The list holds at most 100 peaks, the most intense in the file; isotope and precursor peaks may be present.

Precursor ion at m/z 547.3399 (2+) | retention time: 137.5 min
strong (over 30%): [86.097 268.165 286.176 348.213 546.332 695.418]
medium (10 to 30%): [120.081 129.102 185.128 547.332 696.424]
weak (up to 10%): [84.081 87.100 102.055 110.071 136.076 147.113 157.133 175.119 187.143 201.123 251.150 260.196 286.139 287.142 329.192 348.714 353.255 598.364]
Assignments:
immonium L/I: 86.10
immonium L/I isotope: 87.10
a2: 157.13
y1: 175.12
b2: 185.13
b3-H2O: 268.17
b3: 286.18
y3: 329.19
y7^2+: 348.21
y7^2+ isotope: 348.71
y6: 598.36
y7: 695.42
y7 isotope: 696.42
Best candidate: LATLPGIVPGR, 0.99
Formula: C50H88N14O13
Explained intensity: 66%
Cleavages seen: 6 of 10
Protein: ABC-type dipeptide transporter (dppD, Q88PH1)
Position in protein: 266-276
Organism: Pseudomonas putida

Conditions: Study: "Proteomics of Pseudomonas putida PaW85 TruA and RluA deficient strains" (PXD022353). The sample was sourced from Pseudomonas putida KT2440. Sample conditions: strain: PaW85 (KT2440 isogenic); material: whole cells; genotype: truA deletion; medium: M9 glucose + casamino acids; time: mid-log phase. Proteins were subjected to digestion with trypsin. Spectra from LTQ Orbitrap XL.